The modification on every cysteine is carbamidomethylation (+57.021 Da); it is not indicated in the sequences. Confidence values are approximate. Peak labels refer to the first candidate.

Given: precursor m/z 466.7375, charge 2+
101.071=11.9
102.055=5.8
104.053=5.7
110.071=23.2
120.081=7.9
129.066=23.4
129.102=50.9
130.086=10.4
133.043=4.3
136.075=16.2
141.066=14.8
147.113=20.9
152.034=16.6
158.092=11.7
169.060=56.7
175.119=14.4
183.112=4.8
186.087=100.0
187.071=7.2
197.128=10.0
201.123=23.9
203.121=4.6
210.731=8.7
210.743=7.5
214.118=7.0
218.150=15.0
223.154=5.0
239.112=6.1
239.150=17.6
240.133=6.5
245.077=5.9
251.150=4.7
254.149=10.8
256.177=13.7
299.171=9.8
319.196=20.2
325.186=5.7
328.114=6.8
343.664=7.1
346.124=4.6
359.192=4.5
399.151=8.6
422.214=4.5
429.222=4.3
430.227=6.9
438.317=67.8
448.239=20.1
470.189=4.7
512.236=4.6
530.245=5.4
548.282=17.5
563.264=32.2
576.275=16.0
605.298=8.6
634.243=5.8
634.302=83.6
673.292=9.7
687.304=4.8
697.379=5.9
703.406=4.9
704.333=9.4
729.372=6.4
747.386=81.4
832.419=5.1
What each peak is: 186.09 (b(2)), 634.30 (y(6)), 747.39 (y(7)), 169.06 (b(2)-NH3), 129.10 (y(1)-H2O), 563.26 (y(5)), 201.12 (y(2)-NH3), 147.11 (y(1)), 319.20 (y(3)), 448.24 (y(4)), 218.15 (y(2)), 101.07 (immonium Q), 158.09 (a(2)), 130.09 (y(1)-NH3), 299.17 (b(3)), 187.07 (internal AD), 430.23 (y(4)-H2O), 328.11 (internal DET-H2O), 729.37 (y(7)-H2O), 245.08 (internal DE), 102.06 (immonium E), 346.12 (internal DET), 429.22 (y(8)-H2O(2+))
First choice: GQLADETAK - 99%
PTMs: none
Molecular formula: C38H65N11O16
Precursor error: -0.7 ppm
Matched intensity: 58%
Cleavages seen: 7 of 8
Order taken from the database: G1-Q2

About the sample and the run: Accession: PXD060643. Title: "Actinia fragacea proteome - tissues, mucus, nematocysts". Biological source: Actinia fragacea. Recorded for this sample: material: nematocysts; extract: SDT buffer protein extract, trypsin digest. The protease here was trypsin. Data acquired on Q Exactive HF.